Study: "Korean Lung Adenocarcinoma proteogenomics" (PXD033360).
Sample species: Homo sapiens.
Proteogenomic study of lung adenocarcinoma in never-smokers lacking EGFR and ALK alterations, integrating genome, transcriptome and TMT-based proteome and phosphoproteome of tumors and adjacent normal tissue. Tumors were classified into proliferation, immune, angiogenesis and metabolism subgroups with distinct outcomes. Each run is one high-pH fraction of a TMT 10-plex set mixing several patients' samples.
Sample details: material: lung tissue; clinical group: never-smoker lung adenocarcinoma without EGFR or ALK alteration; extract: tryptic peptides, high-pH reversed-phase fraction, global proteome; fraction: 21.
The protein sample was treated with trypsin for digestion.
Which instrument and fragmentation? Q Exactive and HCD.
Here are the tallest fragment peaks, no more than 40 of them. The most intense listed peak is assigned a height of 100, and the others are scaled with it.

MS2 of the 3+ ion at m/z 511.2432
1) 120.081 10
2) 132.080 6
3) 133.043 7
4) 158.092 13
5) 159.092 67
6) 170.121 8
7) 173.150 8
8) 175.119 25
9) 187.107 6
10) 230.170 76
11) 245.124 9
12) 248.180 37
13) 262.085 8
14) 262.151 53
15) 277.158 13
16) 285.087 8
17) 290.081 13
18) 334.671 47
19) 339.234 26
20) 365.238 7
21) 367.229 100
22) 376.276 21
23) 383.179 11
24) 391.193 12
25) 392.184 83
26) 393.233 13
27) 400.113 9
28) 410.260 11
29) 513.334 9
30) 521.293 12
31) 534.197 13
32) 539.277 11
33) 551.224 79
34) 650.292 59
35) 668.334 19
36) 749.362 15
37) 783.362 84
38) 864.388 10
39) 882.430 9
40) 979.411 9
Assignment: [TMT6plex]-HWDDVVC[Carbamidomethyl]ESR
Reliability: 99%
Modifications: a TMT 6/10/11-plex tag on the N-terminus and carbamidomethylation on C7; Chemical formula: C62[13C]4H99N18[15N]O21S; Monoisotopic mass: 1530.7088 Da; Mass error: -0.7 ppm; Matched intensity: 83%; Cleavages seen: 9 of 9; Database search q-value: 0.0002; Protein: Laminin subunit beta-2 (LAMB2, P55268); Position in protein: 196-205; Taxon: Homo sapiens
Assignments: 175.119 = y1+ | 262.151 = y2+ | 391.193 = y3+ | 551.224 = y4+ | 650.292 = y5+ | 749.362 = y6+ | 864.388 = y7+ | 979.411 = y8+ | 367.229 = b1+ | 277.158 = b2++ | 668.334 = b3+ | 334.671 = b3++ | 783.362 = b4+ | 392.184 = b4++ | 882.430 = b5+ | 158.092 = y1-NH3+ | 245.124 = y2-NH3+ | 534.197 = y4-NH3+ | 383.179 = b4-H2O++ | 339.234 = a1+ | 262.085 = int(C[Carbamidomethyl]E-CO) | 290.081 = int(C[Carbamidomethyl]E) | 133.043 = imm C(cam) | 159.092 = imm W | 230.170 = tag ion